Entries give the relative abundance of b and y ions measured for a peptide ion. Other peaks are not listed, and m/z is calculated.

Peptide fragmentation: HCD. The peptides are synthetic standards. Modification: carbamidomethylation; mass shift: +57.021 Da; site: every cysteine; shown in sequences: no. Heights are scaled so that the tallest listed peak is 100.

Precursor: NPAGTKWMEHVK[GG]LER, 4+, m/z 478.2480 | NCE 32
175.119(70) (y1+)
212.103(18) (b2+)
283.140(20) (b3+)
299.175(9) (y6+++)
304.162(19) (y2+)
379.730(25) (y5++)
417.246(79) (y3+)
448.259(56) (y6++)
490.594(13) (y10+++)
512.780(25) (y7++)
524.277(20) (y11+++)
543.284(48) (y12+++)
566.963(77) (y13+++)
578.301(100) (y8++)
599.314(49) (y14+++)
659.383(74) (y4+)
671.340(97) (y9++)
735.388(26) (y10++)
758.452(51) (y5+)
814.422(14) (y12++)
895.511(15) (y6+)
1024.553(12) (y7+)
1155.594(7) (y8+)

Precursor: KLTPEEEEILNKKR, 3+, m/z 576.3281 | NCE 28
175.119(10) (y1+)
242.186(11) (b2+)
273.180(3) (y4++)
303.214(5) (y2+)
329.722(6) (y5++)
343.234(11) (b3+)
386.264(14) (y6++)
431.309(4) (y3+)
450.785(5) (y7++)
515.306(3) (y8++)
545.352(16) (y4+)
569.329(2) (b5+)
579.828(4) (y9++)
644.349(5) (y10++)
658.436(18) (y5+)
692.875(100) (y11++)
698.372(5) (b6+)
743.399(83) (y12++)
771.520(6) (y6+)
776.933(5) (b13++)
799.941(39) (y13++)
827.415(5) (b7+)
900.562(5) (y7+)
956.457(13) (b8+)
1029.605(3) (y8+)
1069.541(5) (b9+)

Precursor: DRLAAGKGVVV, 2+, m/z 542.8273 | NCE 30
118.086(3) (y1+)
217.155(40) (y2+)
272.135(5) (b2+)
356.709(7) (b7++)
373.245(1) (y4+)
385.219(31) (b3+)
434.754(100) (b9++)
456.257(14) (b4+)
484.288(91) (b10++)
485.314(39) (y10++)
501.340(2) (y5+)
527.294(23) (b5+)
558.361(2) (y6+)
584.315(15) (b6+)
629.398(2) (y7+)
700.435(1) (y8+)
712.410(33) (b7+)
769.432(14) (b8+)
813.519(2) (y9+)
868.500(38) (b9+)
967.568(1) (b10+)

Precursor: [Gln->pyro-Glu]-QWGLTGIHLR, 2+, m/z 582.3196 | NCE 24
175.119(21) (y1+)
288.203(23) (y2+)
298.119(6) (b2+)
298.187(1) (y5++)
348.711(23) (y6++)
355.140(22) (b3+)
405.253(11) (y7++)
425.262(60) (y3+)
433.764(32) (y8++)
468.224(24) (b4+)
526.804(2) (y9++)
538.346(11) (y4+)
569.272(42) (b5+)
595.367(90) (y5+)
626.293(10) (b6+)
696.415(100) (y6+)
739.377(7) (b7+)
809.499(2) (y7+)
866.521(8) (y8+)
876.436(13) (b8+)
989.520(10) (b9+)

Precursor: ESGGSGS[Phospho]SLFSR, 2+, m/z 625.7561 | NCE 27
175.119(34) (y1+)
217.082(19) (b2+)
262.151(80) (y2+)
409.219(100) (y3+)
460.697(12) (y8++)
489.208(14) (y9++)
517.719(23) (y10++)
522.303(38) (y4+)
561.235(18) (y11++)
609.336(38) (y5+)
776.334(18) (y6+)
833.355(31) (y7+)
920.387(21) (y8+)
977.409(21) (y9+)
1034.430(47) (y10+)

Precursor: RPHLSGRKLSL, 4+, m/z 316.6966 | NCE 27
110.071(26) (H immonium)
132.102(17) (y1+)
196.114(15) (b3++)
219.134(7) (y2+)
252.656(4) (b4++)
254.161(100) (b2+)
311.523(2) (b8+++)
337.221(2) (y6++)
337.542(24) (y9+++)
349.217(6) (b9+++)
378.228(17) (b10+++)
380.737(19) (y7++)
391.220(44) (b3+)
437.279(14) (y8++)
466.780(5) (b8++)
523.323(3) (b9++)
673.436(5) (y6+)
760.468(16) (y7+)

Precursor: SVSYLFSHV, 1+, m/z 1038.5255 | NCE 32
187.108(13) (b2+)
255.145(100) (y2+)
274.140(13) (b3+)
342.177(68) (y3+)
437.203(15) (b4+)
489.246(58) (y4+)
550.287(14) (b5+)
602.330(23) (y5+)
697.356(7) (b6+)
765.393(8) (y6+)
852.425(14) (y7+)
921.446(10) (b8+)

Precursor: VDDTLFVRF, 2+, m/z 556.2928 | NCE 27
166.086(3) (y1+)
215.103(45) (b2+)
322.187(21) (y2+)
330.130(22) (b3+)
341.208(1) (y5++)
421.256(27) (y3+)
431.177(19) (b4+)
473.753(4) (b8++)
544.261(9) (b5+)
568.324(100) (y4+)
681.408(55) (y5+)
691.330(4) (b6+)
782.456(37) (y6+)
897.483(90) (y7+)
946.499(3) (b8+)
1012.510(64) (y8+)

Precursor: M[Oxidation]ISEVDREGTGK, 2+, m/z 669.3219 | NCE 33
147.113(10) (y1+)
204.134(15) (y2+)
261.127(29) (b2+)
305.182(5) (y3+)
348.159(11) (b3+)
362.203(10) (y4+)
477.201(5) (b4+)
491.246(4) (y5+)
495.746(3) (y9++)
539.262(22) (y10++)
595.804(4) (y11++)
647.347(20) (y6+)
762.374(19) (y7+)
847.398(2) (b7+)
861.442(19) (y8+)
976.440(3) (b8+)
990.485(21) (y9+)
1033.462(3) (b9+)
1077.517(100) (y10+)
1134.510(6) (b10+)
1190.601(5) (y11+)

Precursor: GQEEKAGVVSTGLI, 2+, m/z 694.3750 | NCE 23
132.102(14) (y1+)
186.087(31) (b2+)
245.186(43) (y2+)
302.207(24) (y3+)
315.130(14) (b3+)
403.255(26) (y4+)
444.173(14) (b4+)
449.735(7) (b9++)
490.287(59) (y5+)
493.251(7) (b10++)
543.775(4) (b11++)
572.286(100) (b12++)
589.356(32) (y6+)
601.835(7) (y12++)
628.828(99) (b13++)
643.305(15) (b6+)
665.864(1) (y13++)
688.424(4) (y7+)
700.326(7) (b7+)
745.445(5) (y8+)
799.394(45) (b8+)
816.483(8) (y9+)
898.463(85) (b9+)
944.578(8) (y10+)
985.495(27) (b10+)
1073.620(9) (y11+)
1086.543(23) (b11+)
1143.564(74) (b12+)
1202.663(16) (y12+)
1256.648(14) (b13+)

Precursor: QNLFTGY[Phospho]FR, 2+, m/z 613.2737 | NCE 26
175.119(4) (y1+)
243.109(32) (b2+)
322.187(7) (y2+)
356.193(26) (b3+)
362.147(2) (y5++)
435.681(8) (y6++)
492.223(2) (y7++)
503.261(4) (b4+)
565.217(6) (y3+)
622.238(68) (y4+)
723.286(100) (y5+)
870.355(66) (y6+)
983.439(26) (y7+)
1097.482(4) (y8+)